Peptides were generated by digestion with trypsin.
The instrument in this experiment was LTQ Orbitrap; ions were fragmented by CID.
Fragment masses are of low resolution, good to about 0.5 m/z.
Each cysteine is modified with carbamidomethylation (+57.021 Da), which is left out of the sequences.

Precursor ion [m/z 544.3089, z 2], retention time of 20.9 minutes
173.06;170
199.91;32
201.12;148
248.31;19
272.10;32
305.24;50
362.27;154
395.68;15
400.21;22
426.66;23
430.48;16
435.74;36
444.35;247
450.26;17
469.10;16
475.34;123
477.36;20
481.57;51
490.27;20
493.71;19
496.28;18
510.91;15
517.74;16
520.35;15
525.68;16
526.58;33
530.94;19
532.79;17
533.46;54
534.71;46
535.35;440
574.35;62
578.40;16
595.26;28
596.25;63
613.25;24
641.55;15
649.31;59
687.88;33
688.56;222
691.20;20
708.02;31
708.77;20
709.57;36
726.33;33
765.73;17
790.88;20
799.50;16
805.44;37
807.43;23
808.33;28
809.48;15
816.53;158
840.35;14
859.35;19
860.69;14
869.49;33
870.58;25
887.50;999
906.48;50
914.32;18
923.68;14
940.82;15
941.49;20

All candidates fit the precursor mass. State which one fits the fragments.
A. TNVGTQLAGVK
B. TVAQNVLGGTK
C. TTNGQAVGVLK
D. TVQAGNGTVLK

Best fit: B
b and y ions matched: 2 for A, 17 for B, 2 for C and 8 for D.

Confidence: almost certain, 99%
Matched peaks: 887.50: y9+ | 535.35: precursor-H2O++ | 444.35: y9++ | 688.56: y7+ | 173.06: a2+ | 816.53: y8+ | 362.27: y4+ | 201.12: b2+ | 475.34: y5+ | 596.25: b6-NH3+ | 574.35: y6+ | 305.24: y3+ | 726.33: b7+ | 869.49: y9-H2O+ | 272.10: b3+ | 595.26: b6-H2O+ | 613.25: b6+ | 400.21: b4+ | 941.49: b10+